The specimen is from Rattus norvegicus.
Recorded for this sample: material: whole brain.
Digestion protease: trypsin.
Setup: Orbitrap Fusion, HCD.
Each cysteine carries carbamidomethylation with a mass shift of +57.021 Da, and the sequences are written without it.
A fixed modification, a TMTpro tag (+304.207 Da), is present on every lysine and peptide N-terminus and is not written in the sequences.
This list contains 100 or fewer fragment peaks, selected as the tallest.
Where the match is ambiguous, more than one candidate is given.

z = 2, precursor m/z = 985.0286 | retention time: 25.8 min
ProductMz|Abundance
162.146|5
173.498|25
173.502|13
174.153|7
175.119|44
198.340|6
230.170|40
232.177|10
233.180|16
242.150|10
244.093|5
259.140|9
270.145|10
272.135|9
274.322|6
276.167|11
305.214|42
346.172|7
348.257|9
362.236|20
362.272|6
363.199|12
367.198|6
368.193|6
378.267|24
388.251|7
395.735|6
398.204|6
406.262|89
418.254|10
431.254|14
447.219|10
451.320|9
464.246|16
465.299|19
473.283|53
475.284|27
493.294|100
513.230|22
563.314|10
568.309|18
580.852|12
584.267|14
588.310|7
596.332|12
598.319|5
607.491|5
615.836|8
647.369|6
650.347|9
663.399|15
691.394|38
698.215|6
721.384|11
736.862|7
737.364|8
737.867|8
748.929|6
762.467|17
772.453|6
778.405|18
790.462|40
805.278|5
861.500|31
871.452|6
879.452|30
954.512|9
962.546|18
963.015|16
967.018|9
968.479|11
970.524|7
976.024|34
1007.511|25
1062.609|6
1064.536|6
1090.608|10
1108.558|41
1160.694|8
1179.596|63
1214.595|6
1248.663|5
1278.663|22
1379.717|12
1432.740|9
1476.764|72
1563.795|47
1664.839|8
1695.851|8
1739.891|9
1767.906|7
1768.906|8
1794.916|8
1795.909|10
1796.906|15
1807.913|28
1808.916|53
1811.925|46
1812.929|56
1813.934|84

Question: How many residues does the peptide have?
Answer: It has 17 residues.

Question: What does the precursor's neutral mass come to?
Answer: It is 1968.043 Da, since (m/z − 1.00728) × 2 gives that value.

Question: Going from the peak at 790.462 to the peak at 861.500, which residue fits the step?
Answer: The residue mass of alanine (A) is 71.037, which matches the gap of 71.038.

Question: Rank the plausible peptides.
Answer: {"TSPTVATQTGASVTSTR": 0.99}

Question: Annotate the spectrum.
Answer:
mz,ion
175.119,y1
276.167,y2
363.199,y3
464.246,y4
563.314,y5
650.347,y6
721.384,y7
778.405,y8
879.452,y9
1007.511,y10
1108.558,y11
1179.596,y12
1278.663,y13
1379.717,y14
1476.764,y15
1563.795,y16
406.262,b1
493.294,b2
691.394,b4
790.462,b5
861.500,b6
962.546,b7
1090.608,b8
259.140,y2-NH3
346.172,y3-NH3
447.219,y4-NH3
475.284,b2-H2O
772.453,b5-H2O
378.267,a1
465.299,a2
663.399,a4
762.467,a5
1062.609,a8
976.024,parent-H2O++
598.319,internal PTVATQ
305.214,cleaved tag

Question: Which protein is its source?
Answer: Family with sequence similarity 117, member B (Fam117b, F1M8D5), residues 100 to 116.

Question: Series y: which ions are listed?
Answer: y1, y2, y3, y4, y5, y6, y7, y8, y9, y10, y11, y12, y13, y14, y15 and y16.

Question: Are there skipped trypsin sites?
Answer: No, none.